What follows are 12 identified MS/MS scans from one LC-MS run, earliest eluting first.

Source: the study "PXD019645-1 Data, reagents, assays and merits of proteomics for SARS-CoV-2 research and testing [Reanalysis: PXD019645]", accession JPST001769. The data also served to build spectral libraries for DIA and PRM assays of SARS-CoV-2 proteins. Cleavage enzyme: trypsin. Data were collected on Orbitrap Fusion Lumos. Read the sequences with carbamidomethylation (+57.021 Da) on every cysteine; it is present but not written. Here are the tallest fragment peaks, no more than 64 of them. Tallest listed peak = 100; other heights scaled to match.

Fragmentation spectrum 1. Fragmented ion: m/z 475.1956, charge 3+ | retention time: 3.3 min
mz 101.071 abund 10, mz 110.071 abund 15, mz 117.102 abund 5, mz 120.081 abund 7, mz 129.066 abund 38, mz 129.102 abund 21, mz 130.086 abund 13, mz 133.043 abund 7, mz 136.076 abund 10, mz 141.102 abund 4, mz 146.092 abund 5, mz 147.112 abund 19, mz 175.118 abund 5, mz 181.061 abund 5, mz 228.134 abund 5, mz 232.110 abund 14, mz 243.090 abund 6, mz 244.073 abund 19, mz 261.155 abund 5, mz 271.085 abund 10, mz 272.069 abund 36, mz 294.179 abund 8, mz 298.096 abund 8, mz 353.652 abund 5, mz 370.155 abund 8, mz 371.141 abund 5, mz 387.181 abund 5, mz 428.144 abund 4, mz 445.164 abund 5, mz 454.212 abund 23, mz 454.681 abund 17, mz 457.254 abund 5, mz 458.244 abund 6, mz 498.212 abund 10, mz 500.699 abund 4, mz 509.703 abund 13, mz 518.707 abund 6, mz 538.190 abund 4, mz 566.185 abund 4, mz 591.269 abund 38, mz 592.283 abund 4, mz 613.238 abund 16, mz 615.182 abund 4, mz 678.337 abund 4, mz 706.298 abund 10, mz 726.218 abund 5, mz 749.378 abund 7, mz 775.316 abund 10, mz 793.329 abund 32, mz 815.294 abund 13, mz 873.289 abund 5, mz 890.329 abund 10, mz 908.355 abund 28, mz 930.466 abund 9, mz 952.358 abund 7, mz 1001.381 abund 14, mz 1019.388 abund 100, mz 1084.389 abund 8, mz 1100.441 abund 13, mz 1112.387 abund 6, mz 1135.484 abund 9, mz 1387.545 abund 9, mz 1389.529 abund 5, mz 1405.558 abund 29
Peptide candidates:
1. QCVQDSDHCFK - secure
Fragment assignments: {"101.071": "a1", "110.071": "immonium H", "120.081": "immonium F", "129.102": "y1-H2O", "130.086": "y1-NH3", "133.043": "immonium C(cam)", "147.112": "y1", "228.134": "internal VQ", "271.085": "b2-H2O", "272.069": "b2-NH3", "294.179": "y2", "298.096": "internal HC", "353.652": "y5²⁺", "370.155": "b3-H2O", "371.141": "b3-NH3", "445.164": "internal HCF", "454.212": "y3", "454.681": "y7²⁺", "498.212": "b4-H2O", "509.703": "y8-H2O²⁺", "518.707": "y8²⁺", "591.269": "y4", "613.238": "b5-H2O", "706.298": "y5", "775.316": "y6-H2O", "793.329": "y6", "815.294": "b7-H2O", "908.355": "y7", "952.358": "b8-H2O", "1019.388": "y8-NH3", "1112.387": "b9-H2O", "1135.484": "y9"}

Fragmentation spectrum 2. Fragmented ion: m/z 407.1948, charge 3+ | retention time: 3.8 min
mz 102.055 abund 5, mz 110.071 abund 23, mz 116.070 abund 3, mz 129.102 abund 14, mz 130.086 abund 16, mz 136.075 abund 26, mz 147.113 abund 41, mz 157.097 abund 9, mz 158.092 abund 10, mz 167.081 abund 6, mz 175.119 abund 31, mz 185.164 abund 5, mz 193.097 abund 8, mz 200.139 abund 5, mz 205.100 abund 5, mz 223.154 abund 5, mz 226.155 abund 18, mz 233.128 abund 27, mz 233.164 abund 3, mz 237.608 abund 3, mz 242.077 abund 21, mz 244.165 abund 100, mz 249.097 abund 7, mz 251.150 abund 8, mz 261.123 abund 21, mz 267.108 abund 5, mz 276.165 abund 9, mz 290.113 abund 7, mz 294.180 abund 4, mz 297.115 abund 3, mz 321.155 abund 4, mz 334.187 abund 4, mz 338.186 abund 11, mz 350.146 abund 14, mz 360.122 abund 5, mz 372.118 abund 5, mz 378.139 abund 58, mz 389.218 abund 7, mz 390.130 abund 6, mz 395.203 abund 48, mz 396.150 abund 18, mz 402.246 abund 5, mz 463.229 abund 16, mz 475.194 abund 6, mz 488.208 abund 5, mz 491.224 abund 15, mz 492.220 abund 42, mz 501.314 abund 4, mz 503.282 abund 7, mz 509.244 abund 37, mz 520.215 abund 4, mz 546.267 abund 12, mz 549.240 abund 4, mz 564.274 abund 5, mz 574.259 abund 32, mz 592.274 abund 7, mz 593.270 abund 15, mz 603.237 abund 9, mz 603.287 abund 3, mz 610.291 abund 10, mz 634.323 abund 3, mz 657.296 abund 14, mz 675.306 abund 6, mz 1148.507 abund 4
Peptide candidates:
1. EEHLTTNGYR - secure
Fragment assignments: {"102.055": "a1", "110.071": "immonium H", "136.075": "immonium Y", "158.092": "y1-NH3", "175.119": "y1", "223.154": "internal HL-CO", "249.097": "internal EH-H2O", "251.150": "internal HL", "267.108": "internal EH", "321.155": "y2-NH3", "338.186": "y2", "378.139": "b3-H2O", "395.203": "y3", "396.150": "b3", "491.224": "b4-H2O", "492.220": "y4-NH3", "509.244": "b4", "592.274": "b5-H2O", "593.270": "y5-NH3", "610.291": "b5"}

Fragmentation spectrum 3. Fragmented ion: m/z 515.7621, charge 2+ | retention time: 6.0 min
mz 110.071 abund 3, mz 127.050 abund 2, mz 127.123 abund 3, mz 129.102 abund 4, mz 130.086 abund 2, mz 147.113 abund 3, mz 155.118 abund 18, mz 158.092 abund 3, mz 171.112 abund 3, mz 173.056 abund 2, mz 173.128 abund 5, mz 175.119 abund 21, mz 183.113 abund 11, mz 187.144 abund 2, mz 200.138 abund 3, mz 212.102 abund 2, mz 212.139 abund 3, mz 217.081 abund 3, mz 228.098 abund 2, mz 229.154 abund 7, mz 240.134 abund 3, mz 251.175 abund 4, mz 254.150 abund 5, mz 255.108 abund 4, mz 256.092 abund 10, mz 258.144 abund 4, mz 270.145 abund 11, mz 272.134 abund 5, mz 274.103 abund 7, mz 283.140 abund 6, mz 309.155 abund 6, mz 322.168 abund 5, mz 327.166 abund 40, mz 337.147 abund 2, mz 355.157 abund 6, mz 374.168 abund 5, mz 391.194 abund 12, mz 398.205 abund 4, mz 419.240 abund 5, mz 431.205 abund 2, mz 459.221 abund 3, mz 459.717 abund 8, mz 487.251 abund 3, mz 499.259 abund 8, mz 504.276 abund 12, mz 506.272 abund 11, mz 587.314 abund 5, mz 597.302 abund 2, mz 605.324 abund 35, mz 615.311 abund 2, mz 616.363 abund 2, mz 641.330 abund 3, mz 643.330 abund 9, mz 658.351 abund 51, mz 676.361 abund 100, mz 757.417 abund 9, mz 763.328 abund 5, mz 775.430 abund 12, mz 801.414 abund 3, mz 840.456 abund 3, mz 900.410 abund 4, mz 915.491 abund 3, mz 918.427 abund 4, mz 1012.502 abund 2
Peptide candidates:
1. DGTGLVPSER - probable
Fragment assignments: {"158.092": "y1-NH3", "173.056": "b2", "175.119": "y1", "256.092": "b3-H2O", "274.103": "b3", "374.168": "y3-NH3", "391.194": "y3", "587.314": "y5", "757.417": "y7", "840.456": "y8-H2O", "915.491": "y9"}

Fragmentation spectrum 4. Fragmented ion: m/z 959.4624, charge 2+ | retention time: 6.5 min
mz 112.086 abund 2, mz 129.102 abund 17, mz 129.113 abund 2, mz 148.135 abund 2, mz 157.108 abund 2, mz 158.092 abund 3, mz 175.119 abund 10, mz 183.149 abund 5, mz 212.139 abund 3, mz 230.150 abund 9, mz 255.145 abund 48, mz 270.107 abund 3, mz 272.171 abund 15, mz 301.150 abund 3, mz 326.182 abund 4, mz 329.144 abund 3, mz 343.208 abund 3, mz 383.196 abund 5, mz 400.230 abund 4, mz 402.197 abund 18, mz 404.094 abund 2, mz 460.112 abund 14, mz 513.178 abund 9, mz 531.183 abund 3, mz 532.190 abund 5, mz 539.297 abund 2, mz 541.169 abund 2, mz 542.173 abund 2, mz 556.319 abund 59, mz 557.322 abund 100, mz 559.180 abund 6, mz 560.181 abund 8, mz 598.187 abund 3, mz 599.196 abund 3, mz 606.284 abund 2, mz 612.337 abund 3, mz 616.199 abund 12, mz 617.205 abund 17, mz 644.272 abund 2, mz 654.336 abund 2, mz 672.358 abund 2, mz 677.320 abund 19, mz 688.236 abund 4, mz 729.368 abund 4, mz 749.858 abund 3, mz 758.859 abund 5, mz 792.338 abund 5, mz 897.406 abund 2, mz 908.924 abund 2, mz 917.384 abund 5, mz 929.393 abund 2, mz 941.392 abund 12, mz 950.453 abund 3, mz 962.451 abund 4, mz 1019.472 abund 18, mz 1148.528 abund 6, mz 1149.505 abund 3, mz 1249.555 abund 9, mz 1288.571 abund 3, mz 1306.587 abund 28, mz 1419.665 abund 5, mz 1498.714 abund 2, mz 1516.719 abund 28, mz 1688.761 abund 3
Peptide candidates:
1. TKGDPLGTEGGLDASNTER - secure
Fragment assignments: {"112.086": "immonium R-NH3", "129.113": "immonium R", "157.108": "y1-H2O", "158.092": "y1-NH3", "175.119": "y1", "212.139": "b2-H2O", "230.150": "b2", "270.107": "internal GDP", "301.150": "internal KGD", "402.197": "b4", "606.284": "y5", "612.337": "b6", "677.320": "y6", "749.858": "y15-H2O²⁺", "758.859": "y15²⁺", "792.338": "y7", "908.924": "y18²⁺", "950.453": "parent-H2O²⁺", "962.451": "y9", "1019.472": "y10", "1148.528": "y11", "1249.555": "y12", "1288.571": "y13-H2O", "1306.587": "y13", "1419.665": "y14", "1498.714": "y15-H2O", "1516.719": "y15", "1688.761": "y17"}

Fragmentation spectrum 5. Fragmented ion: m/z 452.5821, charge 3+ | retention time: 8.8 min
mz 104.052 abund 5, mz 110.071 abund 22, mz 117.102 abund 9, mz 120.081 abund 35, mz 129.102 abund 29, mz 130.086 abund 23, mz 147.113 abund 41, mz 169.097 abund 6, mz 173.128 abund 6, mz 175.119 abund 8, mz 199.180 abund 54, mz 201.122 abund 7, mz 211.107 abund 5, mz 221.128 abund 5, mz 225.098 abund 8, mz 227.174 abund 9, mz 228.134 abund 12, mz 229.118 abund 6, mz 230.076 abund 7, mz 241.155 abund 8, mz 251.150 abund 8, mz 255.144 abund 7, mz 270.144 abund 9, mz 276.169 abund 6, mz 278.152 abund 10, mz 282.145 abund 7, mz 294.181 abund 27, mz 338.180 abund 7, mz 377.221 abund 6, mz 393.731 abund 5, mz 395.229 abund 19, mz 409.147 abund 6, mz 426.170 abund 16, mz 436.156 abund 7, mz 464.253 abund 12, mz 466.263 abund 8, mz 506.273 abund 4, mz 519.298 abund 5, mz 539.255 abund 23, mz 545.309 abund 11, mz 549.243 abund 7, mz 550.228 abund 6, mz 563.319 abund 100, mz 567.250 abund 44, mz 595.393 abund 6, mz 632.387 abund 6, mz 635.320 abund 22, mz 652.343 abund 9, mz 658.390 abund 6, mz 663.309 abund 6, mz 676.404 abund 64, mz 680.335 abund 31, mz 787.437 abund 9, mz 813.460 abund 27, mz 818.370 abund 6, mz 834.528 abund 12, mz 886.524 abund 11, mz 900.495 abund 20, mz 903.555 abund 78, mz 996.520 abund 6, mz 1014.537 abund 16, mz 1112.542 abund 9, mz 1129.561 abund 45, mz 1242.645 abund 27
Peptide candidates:
1. LLDNSHLPATFK - secure
Fragment assignments: {"110.071": "immonium H", "120.081": "immonium F", "129.102": "y1-H2O", "130.086": "y1-NH3", "147.113": "y1", "169.097": "internal PA", "199.180": "a2", "201.122": "internal LD-CO", "225.098": "internal SH", "227.174": "b2", "229.118": "internal LD", "230.076": "internal DN", "251.150": "internal HL", "270.144": "internal PAT", "276.169": "y2-H2O", "294.181": "y2", "338.180": "internal SHL", "377.221": "y3-H2O", "395.229": "y3", "466.263": "y4", "545.309": "y5-H2O", "563.319": "y5", "652.343": "a6", "658.390": "y6-H2O", "663.309": "b6-NH3", "676.404": "y6", "680.335": "b6", "813.460": "y7", "900.495": "y8", "996.520": "y9-H2O", "1014.537": "y9", "1112.542": "y10-NH3", "1129.561": "y10", "1242.645": "y11"}

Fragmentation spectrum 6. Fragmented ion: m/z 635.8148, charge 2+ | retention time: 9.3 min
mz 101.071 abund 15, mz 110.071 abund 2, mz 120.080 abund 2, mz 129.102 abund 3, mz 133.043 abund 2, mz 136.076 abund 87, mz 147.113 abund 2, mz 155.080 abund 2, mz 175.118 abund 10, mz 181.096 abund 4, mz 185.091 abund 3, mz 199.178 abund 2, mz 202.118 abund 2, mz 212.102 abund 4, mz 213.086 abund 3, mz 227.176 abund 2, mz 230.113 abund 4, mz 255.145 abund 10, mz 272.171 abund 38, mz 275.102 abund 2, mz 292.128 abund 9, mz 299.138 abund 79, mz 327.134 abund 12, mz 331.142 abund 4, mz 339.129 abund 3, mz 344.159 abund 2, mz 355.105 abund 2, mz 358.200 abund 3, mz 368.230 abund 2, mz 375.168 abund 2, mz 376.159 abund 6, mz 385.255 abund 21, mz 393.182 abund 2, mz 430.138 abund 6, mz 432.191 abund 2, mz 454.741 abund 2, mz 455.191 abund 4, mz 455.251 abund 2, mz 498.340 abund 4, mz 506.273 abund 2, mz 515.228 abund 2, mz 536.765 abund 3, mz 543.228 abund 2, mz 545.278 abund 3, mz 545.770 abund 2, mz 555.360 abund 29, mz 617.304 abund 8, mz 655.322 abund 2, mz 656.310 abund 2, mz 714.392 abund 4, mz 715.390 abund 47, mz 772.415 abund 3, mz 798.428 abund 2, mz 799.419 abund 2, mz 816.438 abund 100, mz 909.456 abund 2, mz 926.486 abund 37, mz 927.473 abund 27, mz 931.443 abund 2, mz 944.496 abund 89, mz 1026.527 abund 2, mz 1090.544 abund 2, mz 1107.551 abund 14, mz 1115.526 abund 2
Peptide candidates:
1. YYQTCGLLPR - secure
Fragment assignments: {"101.071": "immonium Q", "133.043": "immonium C(cam)", "136.076": "immonium Y", "175.118": "y1", "199.178": "internal LL-CO", "202.118": "internal QT-CO", "212.102": "internal QT-H2O", "227.176": "internal LL", "230.113": "internal QT", "255.145": "y2-NH3", "272.171": "y2", "292.128": "internal YQ", "299.138": "a2", "327.134": "b2", "331.142": "internal CGL", "358.200": "y6²⁺", "368.230": "y3-NH3", "385.255": "y3", "432.191": "internal TCGL", "455.191": "b3", "498.340": "y4", "545.278": "y9-H2O²⁺", "545.770": "y9-NH3²⁺", "555.360": "y5", "715.390": "y6", "798.428": "y7-H2O", "816.438": "y7", "926.486": "y8-H2O", "927.473": "y8-NH3", "944.496": "y8", "1107.551": "y9"}

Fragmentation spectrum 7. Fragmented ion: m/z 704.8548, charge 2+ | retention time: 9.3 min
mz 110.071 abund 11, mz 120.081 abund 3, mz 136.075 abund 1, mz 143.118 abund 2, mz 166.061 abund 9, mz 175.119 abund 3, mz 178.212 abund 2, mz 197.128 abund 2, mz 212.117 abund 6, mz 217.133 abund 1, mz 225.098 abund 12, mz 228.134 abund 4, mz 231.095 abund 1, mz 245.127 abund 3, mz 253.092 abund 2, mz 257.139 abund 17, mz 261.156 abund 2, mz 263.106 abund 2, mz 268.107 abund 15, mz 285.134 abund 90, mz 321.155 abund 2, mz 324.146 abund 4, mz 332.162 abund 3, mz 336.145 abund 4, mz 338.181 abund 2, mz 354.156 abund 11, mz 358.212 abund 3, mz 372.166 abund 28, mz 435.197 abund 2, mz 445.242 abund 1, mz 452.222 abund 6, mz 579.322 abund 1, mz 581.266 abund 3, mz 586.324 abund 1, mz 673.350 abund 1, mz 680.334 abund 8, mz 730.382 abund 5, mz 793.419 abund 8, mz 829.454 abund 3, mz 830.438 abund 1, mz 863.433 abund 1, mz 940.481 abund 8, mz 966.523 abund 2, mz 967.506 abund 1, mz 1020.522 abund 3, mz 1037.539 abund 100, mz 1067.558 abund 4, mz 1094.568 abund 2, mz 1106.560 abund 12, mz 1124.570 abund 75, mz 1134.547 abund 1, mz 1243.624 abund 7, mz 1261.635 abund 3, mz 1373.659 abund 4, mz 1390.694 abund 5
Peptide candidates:
1. FHSPFIVENYR - secure
Fragment assignments: {"110.071": "immonium H", "120.081": "immonium F", "136.075": "immonium Y", "175.119": "y1", "217.133": "internal PF-CO", "225.098": "internal HS", "245.127": "internal PF", "257.139": "a2", "285.134": "b2", "321.155": "y2-NH3", "332.162": "y5-NH3²⁺", "338.181": "y2", "354.156": "b3-H2O", "358.212": "internal PFI", "372.166": "b3", "435.197": "y3-NH3", "445.242": "internal SPFI", "452.222": "y3", "581.266": "y4", "586.324": "internal PFIVE", "680.334": "y5", "793.419": "y6", "940.481": "y7", "1020.522": "y8-NH3", "1037.539": "y8", "1106.560": "y9-H2O", "1124.570": "y9", "1243.624": "y10-H2O", "1261.635": "y10"}

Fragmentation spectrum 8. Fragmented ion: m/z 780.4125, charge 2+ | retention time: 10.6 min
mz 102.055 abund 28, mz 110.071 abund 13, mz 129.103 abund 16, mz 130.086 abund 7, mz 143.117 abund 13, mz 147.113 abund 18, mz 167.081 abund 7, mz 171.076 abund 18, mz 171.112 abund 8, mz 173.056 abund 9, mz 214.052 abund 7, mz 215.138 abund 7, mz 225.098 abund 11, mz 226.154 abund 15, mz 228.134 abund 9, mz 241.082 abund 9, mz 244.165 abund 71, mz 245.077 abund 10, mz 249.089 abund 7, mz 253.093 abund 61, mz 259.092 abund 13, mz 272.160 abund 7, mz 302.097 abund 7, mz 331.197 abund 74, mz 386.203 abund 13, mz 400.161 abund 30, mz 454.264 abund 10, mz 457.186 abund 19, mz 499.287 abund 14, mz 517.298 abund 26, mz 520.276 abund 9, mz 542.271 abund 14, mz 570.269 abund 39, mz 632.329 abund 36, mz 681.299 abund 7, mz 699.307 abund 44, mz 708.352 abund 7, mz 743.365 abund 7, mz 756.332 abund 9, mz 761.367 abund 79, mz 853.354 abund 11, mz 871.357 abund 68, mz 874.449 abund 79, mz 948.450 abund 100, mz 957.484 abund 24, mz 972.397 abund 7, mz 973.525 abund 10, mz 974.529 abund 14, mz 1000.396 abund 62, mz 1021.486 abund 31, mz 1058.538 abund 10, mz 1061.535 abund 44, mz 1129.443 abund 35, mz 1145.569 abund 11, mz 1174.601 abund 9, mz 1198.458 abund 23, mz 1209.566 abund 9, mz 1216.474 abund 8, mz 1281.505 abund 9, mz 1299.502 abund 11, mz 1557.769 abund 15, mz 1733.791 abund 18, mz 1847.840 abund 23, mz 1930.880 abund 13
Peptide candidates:
1. TGINILPSNSYPQR - probable
Fragment assignments: {"244.165": "a3", "272.160": "b3", "386.203": "b4", "499.287": "b5", "948.450": "y8", "1061.535": "y9"}

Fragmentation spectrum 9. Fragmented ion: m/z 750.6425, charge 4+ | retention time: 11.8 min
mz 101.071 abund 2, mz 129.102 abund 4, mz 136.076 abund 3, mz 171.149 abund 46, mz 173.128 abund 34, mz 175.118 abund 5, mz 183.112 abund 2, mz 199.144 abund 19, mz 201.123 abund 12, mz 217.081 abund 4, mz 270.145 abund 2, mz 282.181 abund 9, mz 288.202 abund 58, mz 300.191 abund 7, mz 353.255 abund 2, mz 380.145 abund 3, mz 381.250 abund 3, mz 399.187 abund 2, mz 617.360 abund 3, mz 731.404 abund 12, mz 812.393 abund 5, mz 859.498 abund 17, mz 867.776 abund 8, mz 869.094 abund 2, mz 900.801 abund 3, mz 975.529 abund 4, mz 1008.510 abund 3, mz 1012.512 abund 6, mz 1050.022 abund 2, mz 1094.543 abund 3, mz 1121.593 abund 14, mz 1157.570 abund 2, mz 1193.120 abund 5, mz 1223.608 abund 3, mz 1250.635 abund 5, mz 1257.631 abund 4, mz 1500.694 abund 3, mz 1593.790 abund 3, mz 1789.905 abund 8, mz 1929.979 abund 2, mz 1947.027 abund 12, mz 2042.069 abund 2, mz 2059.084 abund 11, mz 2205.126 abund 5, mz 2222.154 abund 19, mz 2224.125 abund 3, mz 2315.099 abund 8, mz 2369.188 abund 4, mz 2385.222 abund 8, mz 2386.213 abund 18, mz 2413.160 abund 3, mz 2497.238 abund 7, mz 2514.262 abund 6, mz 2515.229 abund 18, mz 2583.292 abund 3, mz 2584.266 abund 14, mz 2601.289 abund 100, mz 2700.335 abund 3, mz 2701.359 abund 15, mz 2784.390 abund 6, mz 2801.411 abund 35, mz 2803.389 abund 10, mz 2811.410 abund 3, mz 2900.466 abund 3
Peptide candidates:
1. VVTVSEYYLRPVSQQEFDKNTLDLR - secure
Fragment assignments: {"101.071": "immonium Q", "136.076": "immonium Y", "171.149": "a2", "173.128": "internal VT-CO", "175.118": "y1", "183.112": "internal VT-H2O", "199.144": "b2", "201.123": "internal VT", "217.081": "internal SE", "282.181": "b3-H2O", "288.202": "y2", "300.191": "b3", "380.145": "internal SEY", "381.250": "b4-H2O", "617.360": "y5", "731.404": "y6", "859.498": "y7", "867.776": "y21³⁺", "1121.593": "y9", "1193.120": "y19²⁺", "1250.635": "y10", "1257.631": "y20²⁺", "1593.790": "y13", "1789.905": "y15", "2042.069": "y17-NH3", "2059.084": "y17", "2205.126": "y18-NH3", "2222.154": "y18", "2385.222": "y19", "2386.213": "y19 iso1", "2497.238": "y20-NH3", "2514.262": "y20", "2583.292": "y21-H2O", "2584.266": "y21-NH3", "2601.289": "y21", "2784.390": "y23-NH3", "2801.411": "y23", "2900.466": "y24"}

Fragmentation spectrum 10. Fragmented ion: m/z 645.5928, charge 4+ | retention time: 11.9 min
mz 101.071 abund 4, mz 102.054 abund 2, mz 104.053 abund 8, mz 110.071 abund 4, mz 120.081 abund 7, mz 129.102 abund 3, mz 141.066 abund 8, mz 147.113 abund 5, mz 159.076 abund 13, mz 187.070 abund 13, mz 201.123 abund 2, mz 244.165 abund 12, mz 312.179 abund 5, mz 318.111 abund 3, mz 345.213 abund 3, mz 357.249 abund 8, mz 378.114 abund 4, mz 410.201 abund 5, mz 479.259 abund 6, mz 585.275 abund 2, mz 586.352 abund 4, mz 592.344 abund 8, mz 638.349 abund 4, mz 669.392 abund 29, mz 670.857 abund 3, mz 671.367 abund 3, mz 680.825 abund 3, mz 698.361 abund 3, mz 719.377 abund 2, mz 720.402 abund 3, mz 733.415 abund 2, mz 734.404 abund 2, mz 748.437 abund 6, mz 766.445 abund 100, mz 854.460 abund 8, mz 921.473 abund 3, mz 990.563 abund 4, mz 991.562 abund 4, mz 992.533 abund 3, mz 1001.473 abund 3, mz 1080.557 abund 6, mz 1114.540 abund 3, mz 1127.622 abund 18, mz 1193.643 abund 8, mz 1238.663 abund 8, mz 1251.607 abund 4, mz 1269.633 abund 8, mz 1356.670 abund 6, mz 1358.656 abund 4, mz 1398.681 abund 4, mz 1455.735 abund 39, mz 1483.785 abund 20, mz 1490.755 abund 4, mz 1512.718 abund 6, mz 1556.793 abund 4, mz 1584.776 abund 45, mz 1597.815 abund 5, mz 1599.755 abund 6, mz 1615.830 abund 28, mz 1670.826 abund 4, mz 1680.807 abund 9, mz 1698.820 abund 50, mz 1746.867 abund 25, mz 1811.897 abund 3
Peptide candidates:
1. HLEVLQQQLLQEQAMLLHDHR - probable
Fragment assignments: {"101.071": "immonium Q", "102.054": "immonium E", "104.053": "immonium M", "110.071": "immonium H", "312.179": "y2", "479.259": "b4", "592.344": "b5", "680.825": "y11-NH3²⁺", "720.402": "b6", "921.473": "y7", "1490.755": "y12"}

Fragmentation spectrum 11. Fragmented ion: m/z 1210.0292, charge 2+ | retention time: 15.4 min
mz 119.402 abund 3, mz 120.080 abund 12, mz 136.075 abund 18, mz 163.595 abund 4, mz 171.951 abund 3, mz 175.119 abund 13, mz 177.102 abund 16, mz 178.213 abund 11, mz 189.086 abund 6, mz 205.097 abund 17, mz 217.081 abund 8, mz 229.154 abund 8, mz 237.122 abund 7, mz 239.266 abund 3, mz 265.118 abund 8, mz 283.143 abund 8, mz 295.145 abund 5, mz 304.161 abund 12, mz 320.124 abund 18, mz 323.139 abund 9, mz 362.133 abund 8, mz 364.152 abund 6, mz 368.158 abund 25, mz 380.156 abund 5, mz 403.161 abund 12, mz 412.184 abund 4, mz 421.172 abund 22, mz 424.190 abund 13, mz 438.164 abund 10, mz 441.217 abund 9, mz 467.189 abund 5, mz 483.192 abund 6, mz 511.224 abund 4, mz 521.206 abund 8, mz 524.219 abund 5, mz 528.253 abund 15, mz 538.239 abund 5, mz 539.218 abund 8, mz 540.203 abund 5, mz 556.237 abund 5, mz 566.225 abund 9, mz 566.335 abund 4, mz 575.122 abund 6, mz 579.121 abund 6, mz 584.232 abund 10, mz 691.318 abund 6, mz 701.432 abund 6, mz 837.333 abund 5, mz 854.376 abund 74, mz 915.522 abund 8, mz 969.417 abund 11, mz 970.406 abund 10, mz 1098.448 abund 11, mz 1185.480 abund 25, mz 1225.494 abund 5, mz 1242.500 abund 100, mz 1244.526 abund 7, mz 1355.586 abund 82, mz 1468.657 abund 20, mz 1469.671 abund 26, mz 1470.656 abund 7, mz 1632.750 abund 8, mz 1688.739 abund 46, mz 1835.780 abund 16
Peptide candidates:
1. GFDTYFGYLLGSEDYYSHER - secure
Fragment assignments: {"120.080": "immonium F", "136.075": "immonium Y", "175.119": "y1", "177.102": "a2", "189.086": "internal DT-CO", "205.097": "b2", "217.081": "internal DT", "237.122": "internal TY-CO", "265.118": "internal TY", "304.161": "y2", "320.124": "b3", "364.152": "internal FDT", "368.158": "internal YFG", "403.161": "b4-H2O", "412.184": "internal TYF", "421.172": "b4", "424.190": "y3-NH3", "441.217": "y3", "511.224": "y4-NH3", "528.253": "y4", "556.237": "a5", "566.225": "b5-H2O", "584.232": "b5", "691.318": "y5", "854.376": "y6", "969.417": "y7", "1098.448": "y8", "1185.480": "y9", "1242.500": "y10", "1355.586": "y11", "1468.657": "y12", "1469.671": "y12 iso1", "1688.739": "y14"}

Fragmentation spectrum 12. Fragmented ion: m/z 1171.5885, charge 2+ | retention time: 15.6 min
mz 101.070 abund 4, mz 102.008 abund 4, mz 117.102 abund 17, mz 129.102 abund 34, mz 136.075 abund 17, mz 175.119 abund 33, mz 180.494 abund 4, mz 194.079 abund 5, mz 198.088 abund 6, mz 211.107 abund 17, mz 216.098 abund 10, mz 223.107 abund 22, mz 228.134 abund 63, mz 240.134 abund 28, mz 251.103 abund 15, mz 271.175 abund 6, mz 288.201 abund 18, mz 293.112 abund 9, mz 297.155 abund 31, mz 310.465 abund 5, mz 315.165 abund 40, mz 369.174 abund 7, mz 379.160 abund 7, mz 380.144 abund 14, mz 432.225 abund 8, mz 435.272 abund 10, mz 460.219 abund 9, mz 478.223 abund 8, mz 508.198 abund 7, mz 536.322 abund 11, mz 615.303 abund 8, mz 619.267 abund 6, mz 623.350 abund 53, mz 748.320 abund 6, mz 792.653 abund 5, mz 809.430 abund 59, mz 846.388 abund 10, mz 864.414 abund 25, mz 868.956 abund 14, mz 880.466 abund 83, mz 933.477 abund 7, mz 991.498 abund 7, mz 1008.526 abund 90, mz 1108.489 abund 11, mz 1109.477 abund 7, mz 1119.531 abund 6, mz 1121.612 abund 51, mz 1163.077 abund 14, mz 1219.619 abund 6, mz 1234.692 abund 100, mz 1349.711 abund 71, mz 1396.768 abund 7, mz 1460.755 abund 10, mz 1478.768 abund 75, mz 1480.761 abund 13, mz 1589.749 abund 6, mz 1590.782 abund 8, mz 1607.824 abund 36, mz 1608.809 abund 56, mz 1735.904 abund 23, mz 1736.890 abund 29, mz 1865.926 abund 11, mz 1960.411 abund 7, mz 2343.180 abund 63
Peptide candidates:
1. VQSYEKEEDLLQAWSTFIR - secure
Fragment assignments: {"101.070": "immonium Q", "136.075": "immonium Y", "175.119": "y1", "198.088": "internal QS-H2O", "211.107": "b2-NH3", "216.098": "internal QS", "223.107": "internal SY-CO", "228.134": "b2", "251.103": "internal SY", "271.175": "y2-NH3", "288.201": "y2", "293.112": "internal YE", "297.155": "b3-H2O", "315.165": "b3", "379.160": "internal QSY", "380.144": "internal SYE", "435.272": "y3", "460.219": "b4-H2O", "478.223": "b4", "536.322": "y4", "623.350": "y5", "809.430": "y6", "846.388": "b7-H2O", "864.414": "b7", "880.466": "y7", "991.498": "y8-NH3", "1008.526": "y8", "1108.489": "b9", "1121.612": "y9", "1163.077": "parent-NH3²⁺", "1234.692": "y10", "1349.711": "y11", "1460.755": "y12-H2O", "1478.768": "y12", "1590.782": "y13-NH3", "1607.824": "y13", "1735.904": "y14"}